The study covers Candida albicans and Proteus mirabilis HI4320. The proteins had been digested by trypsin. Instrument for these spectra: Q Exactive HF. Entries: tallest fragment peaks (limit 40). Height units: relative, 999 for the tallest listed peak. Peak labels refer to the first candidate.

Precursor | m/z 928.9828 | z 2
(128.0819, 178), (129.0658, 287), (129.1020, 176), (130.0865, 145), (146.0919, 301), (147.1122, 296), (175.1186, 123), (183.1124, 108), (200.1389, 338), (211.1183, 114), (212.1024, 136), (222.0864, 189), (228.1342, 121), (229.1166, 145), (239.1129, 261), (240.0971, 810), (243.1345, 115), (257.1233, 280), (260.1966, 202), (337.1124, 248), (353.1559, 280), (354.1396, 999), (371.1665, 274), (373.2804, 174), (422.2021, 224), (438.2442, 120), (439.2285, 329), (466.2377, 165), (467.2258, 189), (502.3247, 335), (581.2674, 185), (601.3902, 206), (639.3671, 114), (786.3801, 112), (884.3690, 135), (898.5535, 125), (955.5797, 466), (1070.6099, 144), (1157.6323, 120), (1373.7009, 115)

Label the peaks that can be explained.
mz,ion
147.1122,y(1)
260.1966,y(2)
373.2804,y(3)
502.3247,y(4)
601.3902,y(5)
898.5535,y(8)
955.5797,y(9)
1070.6099,y(10)
1157.6323,y(11)
1373.7009,y(13)
257.1233,b(2)
371.1665,b(3)
129.1020,y(1)-H2O
130.0865,y(1)-NH3
239.1129,b(2)-H2O
240.0971,b(2)-NH3
353.1559,b(3)-H2O
354.1396,b(3)-NH3
466.2377,b(4)-H2O
467.2258,b(4)-NH3
581.2674,b(5)-H2O
884.3690,b(8)-H2O
200.1389,internal NI-CO
228.1342,internal NI
229.1166,internal ID
243.1345,internal EL
639.3671,internal PSLVEL

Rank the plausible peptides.
* QQNIDTSN[Deamidated]GPSLVELIK	confident, 99%

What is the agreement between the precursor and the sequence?
m/z calculated: 928.9836. Resulting error: -0.9 ppm.